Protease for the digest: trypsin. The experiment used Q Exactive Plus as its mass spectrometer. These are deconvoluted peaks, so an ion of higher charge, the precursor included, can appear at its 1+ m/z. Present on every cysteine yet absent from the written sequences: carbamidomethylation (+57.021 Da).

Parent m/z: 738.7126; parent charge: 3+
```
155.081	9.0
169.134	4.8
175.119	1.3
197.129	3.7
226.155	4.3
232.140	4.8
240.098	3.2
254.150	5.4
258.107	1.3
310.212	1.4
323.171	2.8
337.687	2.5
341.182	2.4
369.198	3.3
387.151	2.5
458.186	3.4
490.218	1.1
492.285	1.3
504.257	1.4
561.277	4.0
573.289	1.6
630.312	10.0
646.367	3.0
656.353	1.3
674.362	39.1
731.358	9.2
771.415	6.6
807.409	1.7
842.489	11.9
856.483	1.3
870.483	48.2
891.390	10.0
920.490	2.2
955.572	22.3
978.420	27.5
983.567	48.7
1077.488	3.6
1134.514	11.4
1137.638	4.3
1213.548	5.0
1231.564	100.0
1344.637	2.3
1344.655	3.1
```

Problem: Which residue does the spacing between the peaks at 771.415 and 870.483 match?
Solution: The peaks are 99.068 apart, matching valine (V) with residue mass 99.068.

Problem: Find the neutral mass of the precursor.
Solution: The calculation (m/z − 1.00728) × 3 returns 2213.116 Da.

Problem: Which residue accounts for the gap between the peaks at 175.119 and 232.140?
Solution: The interval measures 57.021 and matches glycine (G), residue mass 57.021.

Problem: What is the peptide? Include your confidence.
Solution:
  RFAEGLPVLPGVSCTGGFHGR - confident

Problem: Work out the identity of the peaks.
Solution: 155.081 is internal PG, 169.134 is internal PV-CO, 175.119 is y1, 197.129 is internal PV, 232.140 is y2, 240.098 is internal AEG-H2O, 254.150 is internal PGV, 258.107 is internal AEG, 310.212 is internal LPV, 337.687 is b6++, 341.182 is internal PGVS, 369.198 is y3, 492.285 is b9++, 504.257 is b4, 561.277 is b5, 573.289 is y5, 630.312 is y6, 646.367 is a6, 656.353 is b6-H2O, 674.362 is b6, 731.358 is y7, 771.415 is b7, 842.489 is a8, 870.483 is b8, 891.390 is y8, 955.572 is a9, 978.420 is y9, 983.567 is b9, 1077.488 is y10, 1134.514 is y11, 1137.638 is b11, 1213.548 is y12-H2O, 1231.564 is y12, 1344.655 is y13

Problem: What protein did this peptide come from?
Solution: Acetylornithine aminotransferase (argD2, A0A060HFM6), residues 135 to 155.